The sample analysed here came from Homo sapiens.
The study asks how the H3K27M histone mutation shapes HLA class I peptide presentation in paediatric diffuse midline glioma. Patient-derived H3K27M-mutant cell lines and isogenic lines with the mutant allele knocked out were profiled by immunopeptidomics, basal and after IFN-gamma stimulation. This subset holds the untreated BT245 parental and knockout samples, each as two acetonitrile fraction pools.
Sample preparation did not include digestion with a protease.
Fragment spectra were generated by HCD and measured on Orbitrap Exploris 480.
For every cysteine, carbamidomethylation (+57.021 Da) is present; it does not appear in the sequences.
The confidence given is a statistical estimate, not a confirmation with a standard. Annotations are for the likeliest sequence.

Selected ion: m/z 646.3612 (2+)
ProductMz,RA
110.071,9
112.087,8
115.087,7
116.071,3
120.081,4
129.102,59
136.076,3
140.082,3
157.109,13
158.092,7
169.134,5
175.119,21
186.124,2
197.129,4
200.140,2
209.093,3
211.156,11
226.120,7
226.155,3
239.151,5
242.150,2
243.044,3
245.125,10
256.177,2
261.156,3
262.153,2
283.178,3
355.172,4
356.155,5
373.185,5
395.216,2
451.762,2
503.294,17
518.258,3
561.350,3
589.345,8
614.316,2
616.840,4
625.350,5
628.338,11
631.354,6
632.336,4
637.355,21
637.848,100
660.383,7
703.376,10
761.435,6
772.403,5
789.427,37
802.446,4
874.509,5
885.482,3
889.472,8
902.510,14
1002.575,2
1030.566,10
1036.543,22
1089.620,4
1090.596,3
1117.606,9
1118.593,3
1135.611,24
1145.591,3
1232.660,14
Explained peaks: 112.087 immonium R-NH3; 120.081 immonium F; 157.109 y1-H2O; 158.092 y1-NH3; 175.119 y1; 239.151 b2-NH3; 242.150 internal-LQ; 245.125 y2-NH3; 256.177 b2; 262.153 y2; 373.185 y3-NH3; 395.216 b7 2+; 451.762 b8 2+; 503.294 y4; 561.350 a5; 589.345 b5; 632.336 y5; 637.355 precursor-H2O 2+; 637.848 precursor-NH3 2+; 660.383 b6; 703.376 y6; 761.435 a7; 772.403 b7-NH3; 789.427 b7; 802.446 y7; 874.509 a8; 885.482 b8-NH3; 889.472 y8; 902.510 b8; 1002.575 a9; 1030.566 b9; 1036.543 y9; 1117.606 b10; 1118.593 y10-NH3; 1135.611 y10
Sequences that fit:
1) RVFSVAELQSR (0.99)
Modified residues: none | Molecular formula: C56H94N18O17 | Precursor error: +2.6 ppm | Intensity explained: 68% | Bond coverage: 10 of 10 | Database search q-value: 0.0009 | Precursor neutral mass: 1290.708 Da | Stretches of unproven order: none